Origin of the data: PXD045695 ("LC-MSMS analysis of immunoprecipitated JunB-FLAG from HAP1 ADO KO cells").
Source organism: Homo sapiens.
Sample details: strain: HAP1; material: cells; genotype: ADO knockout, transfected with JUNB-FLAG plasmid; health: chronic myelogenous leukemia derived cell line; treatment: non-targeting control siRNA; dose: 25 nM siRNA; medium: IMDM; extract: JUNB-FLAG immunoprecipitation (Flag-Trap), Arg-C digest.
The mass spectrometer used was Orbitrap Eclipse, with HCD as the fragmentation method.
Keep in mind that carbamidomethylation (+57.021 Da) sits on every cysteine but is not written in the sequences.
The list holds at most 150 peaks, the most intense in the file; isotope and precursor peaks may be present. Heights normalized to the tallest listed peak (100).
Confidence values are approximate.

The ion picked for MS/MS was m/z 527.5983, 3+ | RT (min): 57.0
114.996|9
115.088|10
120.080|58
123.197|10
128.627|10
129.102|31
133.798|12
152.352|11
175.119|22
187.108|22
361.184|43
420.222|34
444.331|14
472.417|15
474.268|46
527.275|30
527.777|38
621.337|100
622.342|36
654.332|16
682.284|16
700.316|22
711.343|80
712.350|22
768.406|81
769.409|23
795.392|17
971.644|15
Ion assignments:
175.119  y1
361.184  y3
474.268  y4
621.337  y5
768.406  y6
120.080  immonium F
622.342  y5 isotope
769.409  y6 isotope
Putative IDs:
* QQQNSNIFFLADR 0.90
Formula: C69H105N21O22; Intensity explained: 48%; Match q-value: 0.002; Protein match: ASNSD1 upstream open reading frame protein (ASDURF, L0R819); Protein positions: 53-65